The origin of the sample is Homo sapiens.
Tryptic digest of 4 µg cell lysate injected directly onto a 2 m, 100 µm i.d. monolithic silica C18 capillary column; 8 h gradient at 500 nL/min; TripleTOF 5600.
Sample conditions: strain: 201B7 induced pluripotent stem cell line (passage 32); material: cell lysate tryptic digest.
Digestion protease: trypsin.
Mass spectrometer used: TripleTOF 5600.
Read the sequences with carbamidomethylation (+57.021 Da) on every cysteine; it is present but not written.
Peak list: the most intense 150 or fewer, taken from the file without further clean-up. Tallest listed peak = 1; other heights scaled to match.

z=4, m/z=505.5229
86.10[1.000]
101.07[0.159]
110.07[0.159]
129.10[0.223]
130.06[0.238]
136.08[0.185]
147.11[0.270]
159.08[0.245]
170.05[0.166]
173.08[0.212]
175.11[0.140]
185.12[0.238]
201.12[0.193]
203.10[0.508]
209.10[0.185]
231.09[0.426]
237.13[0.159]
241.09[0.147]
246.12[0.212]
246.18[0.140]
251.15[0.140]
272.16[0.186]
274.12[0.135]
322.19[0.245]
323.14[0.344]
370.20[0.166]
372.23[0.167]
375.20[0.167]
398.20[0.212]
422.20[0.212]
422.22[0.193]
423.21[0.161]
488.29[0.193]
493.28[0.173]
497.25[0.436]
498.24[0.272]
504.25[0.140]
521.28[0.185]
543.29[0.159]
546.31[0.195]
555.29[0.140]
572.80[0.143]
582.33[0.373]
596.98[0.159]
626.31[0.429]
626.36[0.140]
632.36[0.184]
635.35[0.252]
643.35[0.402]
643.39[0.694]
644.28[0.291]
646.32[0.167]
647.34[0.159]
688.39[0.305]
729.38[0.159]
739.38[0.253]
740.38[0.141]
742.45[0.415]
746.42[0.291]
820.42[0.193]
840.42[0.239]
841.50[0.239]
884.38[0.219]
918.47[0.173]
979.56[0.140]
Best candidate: IASWADLVNAHVVPGSGVVK [fairly confident, 90%]
Modifications: none
Theoretical neutral mass: 2018.0949 Da
Matched intensity: 29%
Bonds covered: 6 of 19
Residues the ladder does not order: I1-S3, W4-V8, N9-H11, P14-V18, V19-K20
Interpreted peaks:
* 86.10 = L/I immonium
* 643.39 = y7
* 626.31 = b6-H2O
* 742.45 = y8
* 582.33 = y12 2+
* 739.38 = b7-H2O
* 322.19 = y7 2+
* 841.50 = y9
* 398.20 = PGSGV internal
* 272.16 = b3
* 110.07 = H immonium
* 246.18 = y2
* 626.36 = y7-NH3